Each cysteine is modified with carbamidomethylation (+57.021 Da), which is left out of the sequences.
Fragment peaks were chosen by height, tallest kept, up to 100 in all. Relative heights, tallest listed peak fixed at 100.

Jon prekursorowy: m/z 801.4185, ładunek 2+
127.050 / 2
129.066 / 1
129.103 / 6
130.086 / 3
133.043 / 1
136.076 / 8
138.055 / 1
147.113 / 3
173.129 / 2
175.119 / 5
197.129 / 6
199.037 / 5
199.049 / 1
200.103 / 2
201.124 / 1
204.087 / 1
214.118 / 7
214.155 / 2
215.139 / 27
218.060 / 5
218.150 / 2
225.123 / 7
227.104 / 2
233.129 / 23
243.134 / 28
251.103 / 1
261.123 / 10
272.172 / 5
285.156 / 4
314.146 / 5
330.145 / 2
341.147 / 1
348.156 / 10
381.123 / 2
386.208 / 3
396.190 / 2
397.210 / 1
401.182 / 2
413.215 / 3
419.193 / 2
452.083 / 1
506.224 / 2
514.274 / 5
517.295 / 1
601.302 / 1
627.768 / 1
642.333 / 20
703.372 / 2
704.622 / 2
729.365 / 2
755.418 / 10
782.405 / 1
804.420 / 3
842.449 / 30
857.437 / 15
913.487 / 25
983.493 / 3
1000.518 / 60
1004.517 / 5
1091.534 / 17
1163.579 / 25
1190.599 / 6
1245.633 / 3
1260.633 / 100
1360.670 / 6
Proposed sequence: ELVPYSASIQQNPR (prob. 99%)
Modifications: none | Formula: C70H112N20O23 | Mass error: +1.0 ppm | Share of listed intensity explained: 76% | Backbone bonds with an ion: 11 of 13 | Protein match: Putative gtp binding protein (G4VKM6) | Protein positions: 622-635 | Organism: Schistosoma mansoni | Measured neutral mass: 1600.822 Da | Residues the ladder does not order: E1-L2, Q11-N12
Marked peaks:
m/z 175.119: y1
m/z 272.172: y2
m/z 514.274: y4
m/z 642.333: y5
m/z 755.418: y6
m/z 842.449: y7
m/z 913.487: y8
m/z 1000.518: y9
m/z 1163.579: y10
m/z 1260.633: y11
m/z 243.134: b2
m/z 413.215: y7-NH3++
m/z 983.493: y9-NH3
m/z 225.123: b2-H2O
m/z 215.139: a2
m/z 173.129: int SI-CO
m/z 197.129: int VP
m/z 201.124: int SI
m/z 233.129: int PY-CO
m/z 251.103: int YS
m/z 261.123: int PY
m/z 330.145: int PYS-H2O
m/z 348.156: int PYS
m/z 419.193: int PYSA
m/z 506.224: int PYSAS
m/z 136.076: Y immonium

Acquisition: In terms of species, the sample is from Schistosoma mansoni. Recorded for this sample: material: esophageal fragment; time: adult, 45 days after mouse infection. Proteolysis was carried out with trypsin.